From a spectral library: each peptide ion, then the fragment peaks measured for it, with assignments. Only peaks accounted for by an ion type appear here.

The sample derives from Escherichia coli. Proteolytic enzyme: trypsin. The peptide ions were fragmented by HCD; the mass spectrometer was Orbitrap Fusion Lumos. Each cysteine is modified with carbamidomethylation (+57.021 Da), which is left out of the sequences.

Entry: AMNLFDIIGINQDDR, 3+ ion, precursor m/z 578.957
#1 171.113: 54 [IG internal]
#2 175.090: 119 [a2]
#3 175.119: 108 [y1]
#4 203.085: 90 [b2]
#5 290.147: 125 [y2]
#6 300.099: 156 [b3-NH3]
#7 317.129: 120 [b3]
#8 324.142: 94 [y5²⁺]
#9 380.684: 67 [y6²⁺]
#10 402.218: 53 [a4]
#11 405.174: 114 [y3]
#12 409.195: 120 [y7²⁺]
#13 413.183: 81 [b4-NH3]
#14 430.213: 113 [b4]
#15 465.737: 206 [y8²⁺]
#16 490.231: 76 [NLFD internal]
#17 533.233: 162 [y4]
#18 630.250: 75 [y5-NH3]
#19 647.276: 803 [y5]
#20 692.310: 201 [b6]
#21 760.362: 163 [y6]
#22 788.368: 173 [b7-NH3]
#23 800.356: 90 [y7-NH3]
#24 805.393: 326 [b7]
#25 817.382: 1000 [y7]
#26 918.479: 66 [b8]
#27 930.467: 152 [y8]
#28 975.499: 175 [b9]
Conf.: near certain

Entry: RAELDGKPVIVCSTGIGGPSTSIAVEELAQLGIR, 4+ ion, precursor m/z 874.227
#1 175.119: 367 [y1]
#2 259.093: 102 [EE internal]
#3 288.204: 475 [y2]
#4 345.226: 961 [y3]
#5 458.310: 625 [y4]
#6 540.316: 87 [b10²⁺]
#7 585.301: 168 [b5]
#8 586.369: 721 [y5]
#9 589.850: 92 [b11²⁺]
#10 657.406: 1000 [y6]
#11 665.685: 94 [b20³⁺]
#12 666.019: 139 [b20³⁺ iso1]
#13 770.417: 92 [b7]
#14 770.491: 486 [y7]
#15 789.752: 595 [b24³⁺]
#16 792.416: 154 [b15²⁺]
#17 822.776: 274 [b25³⁺]
#18 848.959: 496 [b16²⁺]
#19 865.789: 210 [b26³⁺]
#20 869.719: 89 [parent-H2O⁴⁺]
#21 869.971: 109 [parent-NH3⁴⁺]
#22 870.221: 116 [parent-NH3⁴⁺ iso1]
#23 877.469: 309 [b17²⁺]
#24 899.534: 548 [y8]
#25 905.980: 636 [b18²⁺]
#26 908.804: 151 [b27³⁺]
#27 909.138: 366 [b27³⁺ iso1]
#28 946.499: 208 [b28³⁺]
#29 970.177: 265 [b29³⁺]
#30 1012.865: 90 [b30³⁺]
#31 1013.198: 293 [b30³⁺ iso1]
#32 1028.576: 776 [y9]
#33 1040.042: 94 [b21-NH3²⁺]
#34 1048.545: 117 [b21²⁺]
#35 1050.559: 259 [b31³⁺]
#36 1069.565: 156 [b32³⁺]
#37 1083.057: 466 [b22-H2O²⁺]
#38 1092.063: 248 [b22²⁺]
#39 1092.564: 395 [b22²⁺ iso1]
#40 1127.645: 600 [y10]
#41 1139.600: 87 [b23-H2O²⁺]
#42 1148.605: 297 [b23²⁺]
#43 1184.123: 413 [b24²⁺]
#44 1198.682: 747 [y11]
#45 1233.658: 249 [b25²⁺]
#46 1298.180: 94 [b26²⁺]
#47 1311.767: 86 [y12]
#48 1362.701: 194 [b27²⁺]
#49 1363.202: 412 [b27²⁺ iso1]
Conf.: near certain

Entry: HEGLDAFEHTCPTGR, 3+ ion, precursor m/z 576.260
#1 239.114: 194 [a2]
#2 249.099: 115 [b2-H2O]
#3 267.109: 545 [b2]
#4 405.688: 184 [y7-H2O²⁺]
#5 414.695: 282 [y7²⁺]
#6 430.242: 330 [y4]
#7 518.729: 274 [b9²⁺]
#8 552.244: 175 [b5]
#9 569.255: 137 [b10²⁺]
#10 570.257: 1000 [parent-H2O³⁺]
#11 588.269: 372 [y10²⁺]
#12 590.273: 350 [y5]
#13 623.280: 131 [b6]
#14 645.783: 129 [y11²⁺]
#15 649.269: 122 [b11²⁺]
#16 691.321: 647 [y6]
#17 721.831: 152 [y13-H2O²⁺]
#18 730.836: 884 [y13²⁺]
#19 770.350: 152 [b7]
#20 786.351: 217 [y14-H2O²⁺]
#21 795.357: 560 [y14²⁺]
#22 810.366: 232 [y7-H2O]
#23 828.383: 419 [y7]
#24 871.397: 76 [a8]
#25 899.394: 390 [b8]
#26 957.423: 140 [y8]
#27 1104.493: 105 [y9]
Conf.: near certain